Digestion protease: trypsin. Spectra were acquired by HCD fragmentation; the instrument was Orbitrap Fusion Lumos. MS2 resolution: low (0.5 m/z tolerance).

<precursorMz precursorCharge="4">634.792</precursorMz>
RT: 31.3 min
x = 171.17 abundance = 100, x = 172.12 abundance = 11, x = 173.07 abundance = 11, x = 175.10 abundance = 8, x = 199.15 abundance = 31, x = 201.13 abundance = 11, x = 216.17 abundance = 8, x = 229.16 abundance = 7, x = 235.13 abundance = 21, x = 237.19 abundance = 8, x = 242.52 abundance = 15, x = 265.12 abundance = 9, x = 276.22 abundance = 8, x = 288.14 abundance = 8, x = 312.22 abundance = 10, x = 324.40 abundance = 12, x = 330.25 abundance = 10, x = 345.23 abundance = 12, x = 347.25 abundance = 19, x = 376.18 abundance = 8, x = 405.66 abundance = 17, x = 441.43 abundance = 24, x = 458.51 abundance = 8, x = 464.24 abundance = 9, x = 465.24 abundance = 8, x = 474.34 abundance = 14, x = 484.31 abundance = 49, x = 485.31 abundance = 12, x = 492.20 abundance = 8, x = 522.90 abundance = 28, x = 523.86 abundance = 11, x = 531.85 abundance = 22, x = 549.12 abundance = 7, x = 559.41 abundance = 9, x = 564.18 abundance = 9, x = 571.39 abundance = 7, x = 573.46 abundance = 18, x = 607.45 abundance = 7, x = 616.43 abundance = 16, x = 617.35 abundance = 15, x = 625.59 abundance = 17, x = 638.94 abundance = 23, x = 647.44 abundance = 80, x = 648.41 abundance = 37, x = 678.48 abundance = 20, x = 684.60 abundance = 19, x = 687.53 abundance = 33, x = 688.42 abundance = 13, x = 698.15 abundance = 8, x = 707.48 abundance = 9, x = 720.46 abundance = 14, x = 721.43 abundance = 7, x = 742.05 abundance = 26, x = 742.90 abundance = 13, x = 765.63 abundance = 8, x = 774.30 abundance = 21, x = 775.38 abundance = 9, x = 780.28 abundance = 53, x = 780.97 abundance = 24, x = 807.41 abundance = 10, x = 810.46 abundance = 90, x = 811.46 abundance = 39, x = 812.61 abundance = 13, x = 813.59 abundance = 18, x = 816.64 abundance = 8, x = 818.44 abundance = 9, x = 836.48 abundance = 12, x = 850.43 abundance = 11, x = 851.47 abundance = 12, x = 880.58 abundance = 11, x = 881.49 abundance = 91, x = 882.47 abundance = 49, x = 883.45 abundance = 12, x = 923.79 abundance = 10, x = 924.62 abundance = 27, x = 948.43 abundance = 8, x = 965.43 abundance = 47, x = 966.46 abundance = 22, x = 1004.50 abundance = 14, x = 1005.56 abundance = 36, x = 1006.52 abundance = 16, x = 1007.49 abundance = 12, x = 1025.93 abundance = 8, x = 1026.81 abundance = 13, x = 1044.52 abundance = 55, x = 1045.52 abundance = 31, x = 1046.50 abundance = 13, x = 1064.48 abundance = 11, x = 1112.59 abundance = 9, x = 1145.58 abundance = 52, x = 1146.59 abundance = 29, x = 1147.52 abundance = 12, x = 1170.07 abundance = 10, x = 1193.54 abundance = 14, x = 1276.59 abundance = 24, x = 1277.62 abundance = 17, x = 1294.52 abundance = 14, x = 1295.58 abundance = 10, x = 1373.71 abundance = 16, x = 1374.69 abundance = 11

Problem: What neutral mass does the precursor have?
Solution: Take the m/z, subtract 1.00728, multiply what remains by 4, and you get 2535.139 Da.

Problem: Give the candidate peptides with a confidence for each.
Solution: VVDGDGFSKEEPMTYAYYHATR
Probability: 0.99
Alternatives: none

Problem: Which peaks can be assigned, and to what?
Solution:
171.17 → a(2)
881.49 → y(7)
810.46 → y(6)
647.44 → y(5)
1044.52 → y(8)
780.28 → y(20) 3+
1145.58 → y(9)
484.31 → y(4)
882.47 → y(7) isotope
811.46 → y(6) isotope
648.41 → y(5) isotope
687.53 → y(11) 2+
1045.52 → y(8) isotope
199.15 → b(2)
1146.59 → y(9) isotope
522.90 → y(8) 2+
1276.59 → y(10)
441.43 → y(7) 2+
638.94 → y(10) 2+
347.25 → y(3)
573.46 → y(9) 2+ or b(11)-H2O 2+
1277.62 → y(10) isotope
1373.71 → y(11)
485.31 → y(4) isotope
324.40 → y(5) 2+
1374.69 → y(11) isotope
880.58 → y(14) 2+
330.25 → y(3)-NH3
1025.93 → y(17) 2+
816.64 → y(13) 2+
276.22 → y(2)
175.10 → y(1)